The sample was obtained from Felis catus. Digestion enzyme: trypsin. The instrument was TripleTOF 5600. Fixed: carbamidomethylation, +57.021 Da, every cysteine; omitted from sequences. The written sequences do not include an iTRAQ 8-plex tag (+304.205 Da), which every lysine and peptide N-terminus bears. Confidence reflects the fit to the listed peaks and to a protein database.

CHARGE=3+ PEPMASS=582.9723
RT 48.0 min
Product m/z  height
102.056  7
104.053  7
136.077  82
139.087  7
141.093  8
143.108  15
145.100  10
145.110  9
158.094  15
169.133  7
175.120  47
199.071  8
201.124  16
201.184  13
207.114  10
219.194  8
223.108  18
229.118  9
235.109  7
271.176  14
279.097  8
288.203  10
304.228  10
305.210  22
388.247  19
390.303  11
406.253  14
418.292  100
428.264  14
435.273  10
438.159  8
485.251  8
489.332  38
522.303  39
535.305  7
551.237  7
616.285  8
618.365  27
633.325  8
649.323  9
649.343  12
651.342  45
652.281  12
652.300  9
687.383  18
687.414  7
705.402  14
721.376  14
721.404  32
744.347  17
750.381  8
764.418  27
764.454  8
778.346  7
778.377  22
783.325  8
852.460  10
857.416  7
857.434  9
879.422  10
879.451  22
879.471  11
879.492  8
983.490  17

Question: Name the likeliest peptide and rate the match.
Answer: LAESYDLESFLR (confidence 99%)

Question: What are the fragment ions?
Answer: y1 at 175.12, y2 at 288.20, y3 at 435.27, y4 at 522.30, y5 at 651.34, y6 at 764.42, y7 at 879.45, b1 at 418.29, b2 at 489.33, b3 at 618.37, b4 at 705.40, b6 at 983.49, y1-NH3 at 158.09, y2-NH3 at 271.18, y5-H2O at 633.33, b4-H2O at 687.38, a1 at 390.30, internal DL-CO at 201.12, internal DL at 229.12, internal YD at 279.10, E immonium at 102.06, Y immonium at 136.08, intact tag at 305.21

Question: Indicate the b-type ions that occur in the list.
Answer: b1, b2, b3, b4 and b6.